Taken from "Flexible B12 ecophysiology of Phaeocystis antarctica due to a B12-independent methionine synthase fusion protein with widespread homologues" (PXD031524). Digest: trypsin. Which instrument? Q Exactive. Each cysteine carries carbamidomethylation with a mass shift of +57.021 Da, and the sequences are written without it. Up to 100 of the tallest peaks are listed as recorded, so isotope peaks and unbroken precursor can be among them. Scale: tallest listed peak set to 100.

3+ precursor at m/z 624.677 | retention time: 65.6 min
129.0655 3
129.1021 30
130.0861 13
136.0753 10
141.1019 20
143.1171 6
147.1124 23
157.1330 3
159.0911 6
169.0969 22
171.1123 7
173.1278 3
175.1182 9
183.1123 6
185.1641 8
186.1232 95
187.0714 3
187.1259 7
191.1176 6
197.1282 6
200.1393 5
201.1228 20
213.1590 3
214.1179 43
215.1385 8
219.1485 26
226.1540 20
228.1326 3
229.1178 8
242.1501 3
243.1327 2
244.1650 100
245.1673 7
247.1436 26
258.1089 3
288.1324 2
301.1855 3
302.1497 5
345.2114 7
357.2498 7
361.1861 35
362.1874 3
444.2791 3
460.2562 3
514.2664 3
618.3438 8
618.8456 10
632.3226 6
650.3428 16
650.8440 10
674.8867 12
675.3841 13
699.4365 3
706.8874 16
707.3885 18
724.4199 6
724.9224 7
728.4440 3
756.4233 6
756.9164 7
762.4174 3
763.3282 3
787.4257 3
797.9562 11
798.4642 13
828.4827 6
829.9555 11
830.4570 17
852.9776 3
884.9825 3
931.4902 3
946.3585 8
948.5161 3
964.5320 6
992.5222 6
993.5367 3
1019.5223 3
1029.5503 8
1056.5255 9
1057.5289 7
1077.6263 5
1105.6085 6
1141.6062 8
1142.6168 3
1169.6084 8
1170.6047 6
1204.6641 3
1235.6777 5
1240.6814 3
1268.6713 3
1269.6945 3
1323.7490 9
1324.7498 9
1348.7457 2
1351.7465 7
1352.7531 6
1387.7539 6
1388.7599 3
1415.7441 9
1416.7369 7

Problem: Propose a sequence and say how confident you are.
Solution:
- NVFVIGQGNRPM[+15.9949]VSLPK (confidence 0.95)

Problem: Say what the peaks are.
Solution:
* 147.1124 = y1
* 244.1650 = y2
* 357.2498 = y3
* 444.2791 = y4
* 787.4257 = y7
* 650.3428 = y12(2+)
* 706.8874 = y13(2+)
* 756.4233 = y14(2+)
* 829.9555 = y15(2+)
* 214.1179 = b2
* 361.1861 = b3
* 460.2562 = b4
* 129.1021 = y1-18
* 130.0861 = y1-17
* 226.1540 = y2-18
* 1235.6777 = y12-64
* 618.3438 = y12-64(2+)
* 674.8867 = y13-64(2+)
* 724.4199 = y14-64(2+)
* 797.9562 = y15-64(2+)
* 186.1232 = a2
* 187.1259 = a2 isotope
* 245.1673 = y2 isotope
* 362.1874 = b3 isotope
* 618.8456 = y12-64(2+) isotope
* 650.8440 = y12(2+) isotope
* 675.3841 = y13-64(2+) isotope
* 707.3885 = y13(2+) isotope
* 724.9224 = y14-64(2+) isotope
* 798.4642 = y15-64(2+) isotope
* 830.4570 = y15(2+) isotope

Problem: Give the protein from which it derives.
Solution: 40S ribosomal protein S4 (PANT1444_LOCUS15742, A0A7S0F2Y9), residues 234 to 250.

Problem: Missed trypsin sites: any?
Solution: It has none.

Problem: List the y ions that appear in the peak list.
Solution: y1, y2, y3, y4, y7, y12, y13, y14 and y15.

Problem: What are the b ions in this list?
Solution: b2, b3 and b4.